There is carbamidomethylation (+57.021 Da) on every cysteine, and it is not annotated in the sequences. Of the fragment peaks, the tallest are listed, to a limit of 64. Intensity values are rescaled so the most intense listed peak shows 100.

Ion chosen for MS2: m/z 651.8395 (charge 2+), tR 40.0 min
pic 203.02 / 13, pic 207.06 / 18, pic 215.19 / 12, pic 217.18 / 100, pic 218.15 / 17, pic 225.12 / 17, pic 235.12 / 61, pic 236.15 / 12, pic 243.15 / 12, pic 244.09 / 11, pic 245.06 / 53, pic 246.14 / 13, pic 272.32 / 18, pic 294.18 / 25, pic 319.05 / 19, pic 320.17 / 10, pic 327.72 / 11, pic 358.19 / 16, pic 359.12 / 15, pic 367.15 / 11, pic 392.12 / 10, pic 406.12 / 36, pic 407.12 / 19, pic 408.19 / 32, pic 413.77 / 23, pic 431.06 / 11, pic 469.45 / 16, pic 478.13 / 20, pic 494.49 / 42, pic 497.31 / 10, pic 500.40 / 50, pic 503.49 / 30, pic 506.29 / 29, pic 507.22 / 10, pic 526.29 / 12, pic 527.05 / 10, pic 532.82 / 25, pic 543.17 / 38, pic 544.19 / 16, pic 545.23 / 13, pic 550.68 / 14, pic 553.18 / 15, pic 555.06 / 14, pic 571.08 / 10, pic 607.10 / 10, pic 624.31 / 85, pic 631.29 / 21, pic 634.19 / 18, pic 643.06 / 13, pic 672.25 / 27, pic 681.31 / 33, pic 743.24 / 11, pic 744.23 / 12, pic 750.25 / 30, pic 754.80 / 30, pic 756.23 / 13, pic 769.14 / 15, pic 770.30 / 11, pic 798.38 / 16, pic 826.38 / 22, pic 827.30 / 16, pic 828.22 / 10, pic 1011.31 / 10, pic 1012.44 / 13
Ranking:
1. SDLDQIHSIFK, 90%
PTMs: none
Share of listed intensity explained: 12%
Cleavages seen: 5 of 10
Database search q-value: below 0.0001
Order not shown by the fragments: S1-D2, L3-D4, H7-I9, F10-K11
Labelled peaks: 294.18 y2, 631.29 y5, 744.23 y6, 203.02 b2, 431.06 b4, 672.25 b6, 494.49 y8²⁺ or y4, 643.06 prec-H2O²⁺

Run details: The sample analysed here came from Bacillus subtilis subsp. subtilis NCIB 3610 = ATCC 6051 = DSM 10. Sample details: strain: NCIB 3610; material: pellicle biofilm cells; time: 28 h. Digest: trypsin. Peptides were fragmented with HCD. Fragment tolerance: 0.5 m/z.